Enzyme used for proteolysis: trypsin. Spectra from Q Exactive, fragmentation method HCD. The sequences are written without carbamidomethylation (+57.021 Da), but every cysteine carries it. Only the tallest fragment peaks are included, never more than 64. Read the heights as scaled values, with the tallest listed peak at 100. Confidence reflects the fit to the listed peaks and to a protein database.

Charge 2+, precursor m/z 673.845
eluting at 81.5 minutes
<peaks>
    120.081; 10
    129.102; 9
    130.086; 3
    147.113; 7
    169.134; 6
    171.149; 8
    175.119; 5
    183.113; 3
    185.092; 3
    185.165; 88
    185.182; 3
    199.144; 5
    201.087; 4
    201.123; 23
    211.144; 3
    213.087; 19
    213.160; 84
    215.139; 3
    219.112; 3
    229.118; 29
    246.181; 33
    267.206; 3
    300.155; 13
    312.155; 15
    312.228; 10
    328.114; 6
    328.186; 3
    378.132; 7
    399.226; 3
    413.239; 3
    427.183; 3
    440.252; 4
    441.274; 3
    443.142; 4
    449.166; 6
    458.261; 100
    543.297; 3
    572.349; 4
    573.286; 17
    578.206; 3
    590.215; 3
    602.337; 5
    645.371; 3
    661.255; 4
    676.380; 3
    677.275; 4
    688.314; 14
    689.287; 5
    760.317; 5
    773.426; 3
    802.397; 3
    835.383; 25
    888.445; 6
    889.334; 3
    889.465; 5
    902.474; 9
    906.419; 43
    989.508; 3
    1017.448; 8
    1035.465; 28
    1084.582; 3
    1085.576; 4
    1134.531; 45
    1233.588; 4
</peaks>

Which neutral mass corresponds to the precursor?
By the relation M = (m/z − 1.00728) × 2, M is 1345.675 Da.

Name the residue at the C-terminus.
Lysine (K).

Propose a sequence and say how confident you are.
1. IVVEAFDDPDVK (prob. 0.99)

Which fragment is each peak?
147.11 → y1
246.18 → y2
458.26 → y4
573.29 → y5
688.31 → y6
835.38 → y7
906.42 → y8
1035.47 → y9
1134.53 → y10
1233.59 → y11
213.16 → b2
312.23 → b3
441.27 → b4
129.10 → y1-18
130.09 → y1-17
440.25 → y4-18
1017.45 → y9-18
185.17 → a2
171.15 → internal VV-28
185.09 → internal DP-28
199.14 → internal VV
201.09 → internal EA
201.12 → internal VE-28
213.09 → internal DP
219.11 → internal AF
229.12 → internal VE
300.16 → internal VEA
312.16 → internal PDV
328.11 → internal DDP
328.19 → internal VVE
378.13 → internal FDD
399.23 → internal VVEA
427.18 → internal DPDV
443.14 → internal DDPD
449.17 → internal AFDD
120.08 → immonium F

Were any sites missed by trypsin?
No missed sites.

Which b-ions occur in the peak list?
b2, b3 and b4.

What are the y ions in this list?
y1, y2, y4, y5, y6, y7, y8, y9, y10 and y11.